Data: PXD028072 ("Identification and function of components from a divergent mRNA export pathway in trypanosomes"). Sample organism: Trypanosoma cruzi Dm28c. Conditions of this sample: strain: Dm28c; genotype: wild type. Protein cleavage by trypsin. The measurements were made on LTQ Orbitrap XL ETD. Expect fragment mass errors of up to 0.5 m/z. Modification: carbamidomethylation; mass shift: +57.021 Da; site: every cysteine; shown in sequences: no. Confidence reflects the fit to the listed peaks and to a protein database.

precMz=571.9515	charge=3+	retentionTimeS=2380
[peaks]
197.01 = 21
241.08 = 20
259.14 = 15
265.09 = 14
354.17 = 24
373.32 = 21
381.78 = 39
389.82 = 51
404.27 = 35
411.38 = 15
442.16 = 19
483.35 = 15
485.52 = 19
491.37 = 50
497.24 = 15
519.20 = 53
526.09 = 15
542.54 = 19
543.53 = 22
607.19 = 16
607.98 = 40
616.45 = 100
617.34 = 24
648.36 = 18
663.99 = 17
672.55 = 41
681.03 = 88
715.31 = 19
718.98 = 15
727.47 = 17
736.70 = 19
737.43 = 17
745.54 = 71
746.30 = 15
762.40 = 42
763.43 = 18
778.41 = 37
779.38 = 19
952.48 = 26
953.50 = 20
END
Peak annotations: 404.27 -> y3, 519.20 -> y4, 648.36 -> y5, 762.40 -> y6, 381.78 -> y6(2+), 616.45 -> y10(2+), 411.38 -> y10(3+), 681.03 -> y11(2+), 745.54 -> y12(2+), 354.17 -> b3, 483.35 -> b4, 952.48 -> b8, 259.14 -> y2-NH3, 763.43 -> y6 isotope, 953.50 -> b8 isotope
Interpretation: [Gln->pyro-Glu]-QLEELRAENEDKTR
Match confidence: very strong, 99%
Other possibilities: none in contention
PTMs: cyclisation to pyroglutamate on the N-terminus
Precursor mass error: -0.2 ppm
Share of listed intensity explained: 50%
Measured neutral mass: 1712.833 Da
Order taken from the database: Q1-L2, L5-E8, K12-R14